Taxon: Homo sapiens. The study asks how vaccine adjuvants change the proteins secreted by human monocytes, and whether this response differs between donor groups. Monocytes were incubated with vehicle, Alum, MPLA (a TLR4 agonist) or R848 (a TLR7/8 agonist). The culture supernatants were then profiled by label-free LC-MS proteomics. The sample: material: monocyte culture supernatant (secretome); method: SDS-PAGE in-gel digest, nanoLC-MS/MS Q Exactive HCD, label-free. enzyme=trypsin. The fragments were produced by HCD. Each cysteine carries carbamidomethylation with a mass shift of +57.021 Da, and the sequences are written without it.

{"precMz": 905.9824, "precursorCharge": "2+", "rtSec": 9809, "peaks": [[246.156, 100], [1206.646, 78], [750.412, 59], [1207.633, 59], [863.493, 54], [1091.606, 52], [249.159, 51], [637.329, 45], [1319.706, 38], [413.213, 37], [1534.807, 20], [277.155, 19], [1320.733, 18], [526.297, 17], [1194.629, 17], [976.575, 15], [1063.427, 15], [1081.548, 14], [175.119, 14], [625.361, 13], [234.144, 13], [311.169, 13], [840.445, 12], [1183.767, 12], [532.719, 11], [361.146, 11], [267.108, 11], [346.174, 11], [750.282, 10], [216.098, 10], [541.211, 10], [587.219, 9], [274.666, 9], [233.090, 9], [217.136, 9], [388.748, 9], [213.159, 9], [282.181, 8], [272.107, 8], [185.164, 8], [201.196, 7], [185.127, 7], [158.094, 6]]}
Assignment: LYNTLDDLLLYIN(+0.98)AR
Posterior probability: 99%
Could also be: none
Calculated mass: 1809.9513 Da; Error: -0.6 ppm; Share of listed intensity explained: 60%; Protein: Olfactomedin-4 (OLFM4, Q6UX06); Location: 305-319; Protein's organism: Homo sapiens
Labelled peaks: 246.16 (y2), 1206.65 (y10), 750.41 (y6), 863.49 (y7), 1091.61 (y9), 249.16 (a2), 637.33 (y5), 1319.71 (y11), 1534.81 (y13), 277.16 (b2), 976.58 (y8), 175.12 (y1), 840.45 (y14-H2O++), 216.10 (int. NT), 158.09 (y1-NH3)